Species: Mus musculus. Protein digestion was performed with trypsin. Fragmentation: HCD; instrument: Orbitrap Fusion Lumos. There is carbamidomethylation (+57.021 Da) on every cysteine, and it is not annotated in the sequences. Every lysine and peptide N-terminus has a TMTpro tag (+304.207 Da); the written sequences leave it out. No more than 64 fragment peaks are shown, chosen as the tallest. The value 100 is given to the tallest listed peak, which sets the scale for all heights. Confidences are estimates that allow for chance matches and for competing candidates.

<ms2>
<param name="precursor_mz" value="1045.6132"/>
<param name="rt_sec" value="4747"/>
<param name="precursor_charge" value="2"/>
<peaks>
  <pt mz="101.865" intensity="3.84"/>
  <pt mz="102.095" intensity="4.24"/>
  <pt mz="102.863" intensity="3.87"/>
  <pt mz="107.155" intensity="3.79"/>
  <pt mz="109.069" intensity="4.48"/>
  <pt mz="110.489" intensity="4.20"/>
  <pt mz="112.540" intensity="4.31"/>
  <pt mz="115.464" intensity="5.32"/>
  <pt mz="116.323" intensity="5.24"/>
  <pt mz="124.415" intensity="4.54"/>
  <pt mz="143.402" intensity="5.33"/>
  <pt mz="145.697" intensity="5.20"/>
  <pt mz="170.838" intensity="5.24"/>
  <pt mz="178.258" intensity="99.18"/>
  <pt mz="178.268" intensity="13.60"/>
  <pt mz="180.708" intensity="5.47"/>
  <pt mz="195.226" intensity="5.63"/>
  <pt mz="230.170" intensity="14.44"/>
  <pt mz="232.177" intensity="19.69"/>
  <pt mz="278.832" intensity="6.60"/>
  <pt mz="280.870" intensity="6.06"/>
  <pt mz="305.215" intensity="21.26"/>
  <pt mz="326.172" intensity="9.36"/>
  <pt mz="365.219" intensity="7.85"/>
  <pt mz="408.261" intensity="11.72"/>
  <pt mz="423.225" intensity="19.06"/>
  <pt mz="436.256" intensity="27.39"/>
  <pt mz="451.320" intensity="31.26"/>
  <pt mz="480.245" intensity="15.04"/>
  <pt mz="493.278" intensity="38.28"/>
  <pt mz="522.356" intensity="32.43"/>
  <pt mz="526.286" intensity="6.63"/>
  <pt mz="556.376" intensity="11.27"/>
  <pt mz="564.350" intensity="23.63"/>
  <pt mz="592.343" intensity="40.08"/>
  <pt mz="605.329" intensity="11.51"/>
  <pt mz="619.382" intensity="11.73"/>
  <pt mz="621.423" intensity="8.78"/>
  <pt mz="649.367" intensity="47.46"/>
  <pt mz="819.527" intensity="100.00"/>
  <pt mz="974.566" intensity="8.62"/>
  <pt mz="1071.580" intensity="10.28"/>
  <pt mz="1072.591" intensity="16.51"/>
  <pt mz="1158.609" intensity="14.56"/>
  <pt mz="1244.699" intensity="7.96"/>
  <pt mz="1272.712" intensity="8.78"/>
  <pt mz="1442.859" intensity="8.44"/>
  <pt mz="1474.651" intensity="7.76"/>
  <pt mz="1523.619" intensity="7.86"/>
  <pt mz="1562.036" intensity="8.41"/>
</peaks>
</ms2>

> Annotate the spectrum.
451.320,y1
522.356,y2
621.423,y3
819.527,y5
436.256,b1
493.278,b2
592.343,b3
649.367,b4
1071.580,b8
1158.609,b9
408.261,a1
564.350,a3
326.172,internal-PLD
365.219,internal-GPPL
423.225,internal-PPLD
526.286,internal-PLDSI
305.215,cleaved tag

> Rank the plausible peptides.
{"MGVGPPLDSIPTVAK": "confident"}

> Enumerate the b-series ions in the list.
b1, b2, b3, b4, b8 and b9.